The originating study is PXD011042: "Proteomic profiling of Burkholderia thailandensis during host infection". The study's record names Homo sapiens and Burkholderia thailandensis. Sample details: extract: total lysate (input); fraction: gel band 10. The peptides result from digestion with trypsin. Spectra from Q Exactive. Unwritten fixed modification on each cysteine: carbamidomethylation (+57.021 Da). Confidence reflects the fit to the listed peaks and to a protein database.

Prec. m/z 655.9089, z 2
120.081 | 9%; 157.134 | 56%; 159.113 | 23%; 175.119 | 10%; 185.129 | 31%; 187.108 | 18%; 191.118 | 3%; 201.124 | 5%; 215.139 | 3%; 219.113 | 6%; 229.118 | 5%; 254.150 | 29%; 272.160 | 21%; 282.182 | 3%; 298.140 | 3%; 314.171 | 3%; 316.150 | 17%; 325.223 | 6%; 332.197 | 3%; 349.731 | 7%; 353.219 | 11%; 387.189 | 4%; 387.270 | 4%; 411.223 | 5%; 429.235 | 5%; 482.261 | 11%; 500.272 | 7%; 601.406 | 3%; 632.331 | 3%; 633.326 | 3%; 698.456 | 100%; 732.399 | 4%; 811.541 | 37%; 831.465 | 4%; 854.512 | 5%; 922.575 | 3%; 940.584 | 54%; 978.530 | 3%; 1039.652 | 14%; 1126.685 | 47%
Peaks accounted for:
698.456,y6
157.134,a2
940.584,y8
1126.685,y10
811.541,y7
185.129,b2
254.150,b3-H2O
159.113,int. SV-CO
272.160,b3
187.108,int. SV
316.150,int. SVE
1039.652,y9
353.219,b4-H2O
482.261,b5-H2O
175.119,y1
500.272,b5
349.731,y6^2
201.124,int. IS
429.235,int. ISVE
229.118,int. VE
387.270,y3
922.575,y8-H2O
215.139,int. TI
298.140,int. SVE-H2O
601.406,y5
Top candidate: AISVELPTILVR (99%)
PTMs: none
Error: +4.8 ppm
Share of listed intensity explained: 89%
Bonds covered: 8 of 11
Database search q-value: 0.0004
Source protein: Elongation factor P (efp, Q2SXS7)
Position in protein: 119-130
Taxon: Burkholderia thailandensis
Neutral mass: 1309.803 Da
Residues whose order the peaks leave open: A1-I2, T8-I9, L10-V11